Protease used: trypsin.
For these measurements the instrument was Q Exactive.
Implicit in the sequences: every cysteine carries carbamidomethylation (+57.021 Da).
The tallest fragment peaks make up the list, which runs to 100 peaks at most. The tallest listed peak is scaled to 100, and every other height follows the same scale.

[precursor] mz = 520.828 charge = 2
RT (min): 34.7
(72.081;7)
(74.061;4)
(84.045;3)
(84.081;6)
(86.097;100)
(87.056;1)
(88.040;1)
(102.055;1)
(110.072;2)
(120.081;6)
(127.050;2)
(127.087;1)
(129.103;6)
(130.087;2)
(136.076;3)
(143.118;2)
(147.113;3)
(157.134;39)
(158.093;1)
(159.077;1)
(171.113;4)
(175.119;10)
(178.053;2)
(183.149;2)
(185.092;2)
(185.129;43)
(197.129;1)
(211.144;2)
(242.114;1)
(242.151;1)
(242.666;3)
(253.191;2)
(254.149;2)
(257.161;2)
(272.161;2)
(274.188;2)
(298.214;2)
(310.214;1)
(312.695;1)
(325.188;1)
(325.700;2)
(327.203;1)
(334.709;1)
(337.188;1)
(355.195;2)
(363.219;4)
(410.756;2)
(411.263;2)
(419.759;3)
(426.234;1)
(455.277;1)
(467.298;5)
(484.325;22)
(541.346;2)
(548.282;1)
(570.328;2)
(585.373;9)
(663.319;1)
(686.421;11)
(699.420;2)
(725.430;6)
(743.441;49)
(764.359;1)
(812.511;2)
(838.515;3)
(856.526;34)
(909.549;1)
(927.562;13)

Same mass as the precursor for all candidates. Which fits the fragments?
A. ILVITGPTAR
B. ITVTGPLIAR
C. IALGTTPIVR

IALGTTPIVR, candidate C. For the b and y ions, the match counts are 2 for A, 2 for B and 10 for C.

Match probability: 99%
Fragment ions:
  86.097 immonium L/I
  743.441 y7
  185.129 b2
  157.134 a2
  856.526 y8
  484.325 y4
  927.562 y9
  686.421 y6
  175.119 y1
  585.373 y5
  72.081 immonium V
  725.430 y7-H2O
  467.298 y4-NH3
  171.113 LG internal
  74.061 immonium T
  363.219 y7-H2O^2+
  419.759 y8-H2O^2+
  838.515 y8-H2O
  143.118 LG-CO internal
  272.161 LGT internal
  211.144 PI internal
  257.161 y2-NH3
  254.149 LGT-H2O internal
  183.149 PI-CO internal
  274.188 y2
  298.214 b3
  411.263 TPIV internal
  242.151 ALG internal
  159.077 GT internal
  310.214 PIV internal
  909.549 y9-H2O
  158.093 y1-NH3
  334.709 y6-H2O^2+
  455.277 y9-H2O^2+